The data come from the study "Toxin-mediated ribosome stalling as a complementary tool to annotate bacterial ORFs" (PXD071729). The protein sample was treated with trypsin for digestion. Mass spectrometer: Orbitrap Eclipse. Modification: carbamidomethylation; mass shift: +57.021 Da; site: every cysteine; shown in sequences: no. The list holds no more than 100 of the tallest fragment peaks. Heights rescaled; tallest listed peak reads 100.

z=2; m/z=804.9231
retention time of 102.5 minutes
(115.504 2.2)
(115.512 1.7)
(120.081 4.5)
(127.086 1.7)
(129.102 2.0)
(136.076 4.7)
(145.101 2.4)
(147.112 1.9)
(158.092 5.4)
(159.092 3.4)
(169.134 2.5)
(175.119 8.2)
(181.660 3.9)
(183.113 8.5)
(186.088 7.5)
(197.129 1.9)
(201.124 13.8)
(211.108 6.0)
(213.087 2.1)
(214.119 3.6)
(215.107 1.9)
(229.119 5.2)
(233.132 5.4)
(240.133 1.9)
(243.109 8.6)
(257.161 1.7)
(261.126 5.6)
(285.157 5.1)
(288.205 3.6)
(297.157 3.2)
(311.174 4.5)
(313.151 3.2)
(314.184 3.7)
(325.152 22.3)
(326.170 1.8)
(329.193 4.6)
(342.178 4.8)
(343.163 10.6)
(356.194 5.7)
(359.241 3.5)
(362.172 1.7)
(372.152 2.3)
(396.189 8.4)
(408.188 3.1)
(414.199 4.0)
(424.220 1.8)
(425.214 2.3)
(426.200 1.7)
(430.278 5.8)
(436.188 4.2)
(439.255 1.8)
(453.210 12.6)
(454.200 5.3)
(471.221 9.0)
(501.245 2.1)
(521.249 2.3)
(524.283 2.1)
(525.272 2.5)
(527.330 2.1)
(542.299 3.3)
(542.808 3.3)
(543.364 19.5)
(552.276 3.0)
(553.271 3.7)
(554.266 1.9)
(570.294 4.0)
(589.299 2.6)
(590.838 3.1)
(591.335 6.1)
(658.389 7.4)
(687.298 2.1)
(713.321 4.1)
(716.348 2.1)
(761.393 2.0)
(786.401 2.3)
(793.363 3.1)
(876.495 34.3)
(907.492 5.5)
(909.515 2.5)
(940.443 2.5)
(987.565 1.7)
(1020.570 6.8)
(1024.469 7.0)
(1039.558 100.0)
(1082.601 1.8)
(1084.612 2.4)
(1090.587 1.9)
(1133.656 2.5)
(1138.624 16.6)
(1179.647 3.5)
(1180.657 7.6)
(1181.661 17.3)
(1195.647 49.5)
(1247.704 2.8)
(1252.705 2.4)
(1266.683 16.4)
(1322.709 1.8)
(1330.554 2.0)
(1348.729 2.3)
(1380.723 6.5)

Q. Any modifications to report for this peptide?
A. The answer is no.

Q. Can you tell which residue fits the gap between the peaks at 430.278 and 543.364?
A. The spacing of 113.086 matches leucine or isoleucine (L/I), whose residue mass is 113.084.

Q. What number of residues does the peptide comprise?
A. The peptide is 15 residues long.

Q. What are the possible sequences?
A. EVNAGVYAFDIAALR
How sure: 0.99

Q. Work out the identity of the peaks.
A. 1039.558 [y9+], 1195.647 [y11+], 876.495 [y8+], 325.152 [b3-H2O+], 543.364 [y5+], 1138.624 [y10+], 1266.683 [y12+], 201.124 [a2+], 453.210 [b5-H2O+], 343.163 [b3+], 471.221 [b5+], 243.109 [int. NAG], 396.189 [b4-H2O+], 175.119 [y1+], 186.088 [int. NA], 658.389 [y6+], 1380.723 [y13+], 211.108 [b2-H2O+], 430.278 [y4+], 158.092 [y1-NH3+], 229.119 [b2+], 285.157 [int. VNA], 342.178 [int. VNAG], 136.076 [Imm-Y], 120.081 [Imm-F], 414.199 [b4+], 570.294 [b6+], 288.205 [y2+], 214.119 [int. VN], 359.241 [y3+], 552.276 [b6-H2O+]
Probable co-eluting peptide: M(ox)LTNLINSGFILEK, charge 2, m/z 804.94; its peaks: 147.112 [y1+], 261.126 [b2+], 362.172 [b3+], 589.299 [b5+], 907.492 [y8+], 1020.570 [y9+], 1133.656 [y10+], 1247.704 [y11+]